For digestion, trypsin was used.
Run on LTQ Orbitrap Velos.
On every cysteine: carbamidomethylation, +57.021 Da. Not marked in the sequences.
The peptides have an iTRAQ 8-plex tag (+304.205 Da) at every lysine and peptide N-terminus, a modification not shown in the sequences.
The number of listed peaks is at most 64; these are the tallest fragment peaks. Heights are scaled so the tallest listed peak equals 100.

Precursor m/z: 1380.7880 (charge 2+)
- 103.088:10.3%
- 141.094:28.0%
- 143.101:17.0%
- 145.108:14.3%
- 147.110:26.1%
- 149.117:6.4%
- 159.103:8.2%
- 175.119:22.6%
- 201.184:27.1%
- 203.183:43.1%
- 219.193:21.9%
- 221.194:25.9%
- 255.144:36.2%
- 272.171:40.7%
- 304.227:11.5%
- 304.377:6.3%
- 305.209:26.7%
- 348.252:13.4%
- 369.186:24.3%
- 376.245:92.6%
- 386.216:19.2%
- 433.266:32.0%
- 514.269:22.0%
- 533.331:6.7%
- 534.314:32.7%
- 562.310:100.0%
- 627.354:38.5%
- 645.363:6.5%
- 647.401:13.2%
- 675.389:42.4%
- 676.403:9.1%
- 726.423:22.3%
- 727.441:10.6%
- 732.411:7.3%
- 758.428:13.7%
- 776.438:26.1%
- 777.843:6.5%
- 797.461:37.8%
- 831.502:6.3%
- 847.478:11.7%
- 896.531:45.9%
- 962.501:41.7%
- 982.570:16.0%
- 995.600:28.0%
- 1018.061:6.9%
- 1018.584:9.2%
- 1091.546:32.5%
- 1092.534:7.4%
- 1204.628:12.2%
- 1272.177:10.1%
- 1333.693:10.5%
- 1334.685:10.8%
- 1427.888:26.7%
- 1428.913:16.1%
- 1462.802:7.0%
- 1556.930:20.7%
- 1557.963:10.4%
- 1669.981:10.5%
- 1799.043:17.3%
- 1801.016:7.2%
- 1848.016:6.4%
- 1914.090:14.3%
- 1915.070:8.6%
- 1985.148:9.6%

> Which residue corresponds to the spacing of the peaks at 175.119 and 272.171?
The peaks are 97.052 apart, matching proline (P) with residue mass 97.053.

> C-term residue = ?
Arginine (R).

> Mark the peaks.
- 175.119: y1+
- 272.171: y2+
- 386.216: y3+
- 514.269: y4+
- 627.354: y5+
- 726.423: y6+
- 797.461: y7+
- 896.531: y8+
- 995.600: y9+
- 1427.888: y10+
- 1556.930: y11+
- 1799.043: y13+
- 1914.090: y14+
- 1985.148: y15+
- 376.245: b1+
- 433.266: b2+
- 562.310: b3+
- 675.389: b4+
- 776.438: b5+
- 847.478: b6+
- 962.501: b7+
- 1091.546: b8+
- 1204.628: b9+
- 1333.693: b10+
- 982.570: b13++
- 1018.061: b14++
- 255.144: y2-NH3+
- 369.186: y3-NH3+
- 758.428: b5-H2O+
- 1848.016: b12-NH3+
- 348.252: a1+
- 534.314: a3+
- 647.401: a4+
- 305.209: cleaved tag
- 1334.685: b10+ iso1

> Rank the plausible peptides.
AGELTADEIEKVVAVIQNPR
Probability correct: 0.99

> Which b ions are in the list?
b1, b2, b3, b4, b5, b6, b7, b8, b9, b10, b13 and b14.